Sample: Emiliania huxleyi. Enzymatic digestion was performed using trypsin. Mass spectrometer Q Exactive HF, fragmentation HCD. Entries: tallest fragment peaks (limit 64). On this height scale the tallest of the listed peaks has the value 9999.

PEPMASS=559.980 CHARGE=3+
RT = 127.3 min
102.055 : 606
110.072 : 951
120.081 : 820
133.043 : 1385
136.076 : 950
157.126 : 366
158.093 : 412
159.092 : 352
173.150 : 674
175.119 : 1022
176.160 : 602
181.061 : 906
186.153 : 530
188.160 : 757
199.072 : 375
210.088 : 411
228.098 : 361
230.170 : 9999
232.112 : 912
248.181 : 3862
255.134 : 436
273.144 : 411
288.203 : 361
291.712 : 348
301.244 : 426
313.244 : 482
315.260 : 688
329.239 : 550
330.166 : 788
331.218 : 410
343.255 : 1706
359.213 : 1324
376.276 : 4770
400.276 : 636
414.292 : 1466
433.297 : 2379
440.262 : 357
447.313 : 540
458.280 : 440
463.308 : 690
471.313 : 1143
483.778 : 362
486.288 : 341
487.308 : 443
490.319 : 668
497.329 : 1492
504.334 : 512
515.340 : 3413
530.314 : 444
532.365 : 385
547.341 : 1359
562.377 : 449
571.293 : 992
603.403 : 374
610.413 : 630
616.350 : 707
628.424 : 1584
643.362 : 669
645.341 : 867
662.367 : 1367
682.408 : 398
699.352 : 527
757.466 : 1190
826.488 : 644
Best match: (+229.16)-LATIEC(+57.02)VDNGK(+229.16) (confident)
Modified residues: a TMT 6/10/11-plex tag on the N-terminus, carbamidomethylation on C6 and a TMT 6/10/11-plex tag on K11 | Elemental formula: C66[13C]8H126N16[15N]2O23S | Explained intensity: 53% | Backbone bonds with an ion: 9 of 10 | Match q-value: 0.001 | Observed mass: 1676.918 Da | Residues the ladder does not order: C6-V7
Peak identities:
- 376.276: y1
- 433.297: y2
- 547.341: y3
- 662.367: y4
- 343.255: b1
- 414.292: b2
- 515.340: b3
- 628.424: b4
- 757.466: b5
- 530.314: y3-NH3
- 645.341: y4-NH3
- 497.329: b3-H2O
- 610.413: b4-H2O
- 315.260: a1
- 102.055: immonium E
- 133.043: immonium C(cam)
- 230.170: cleaved tag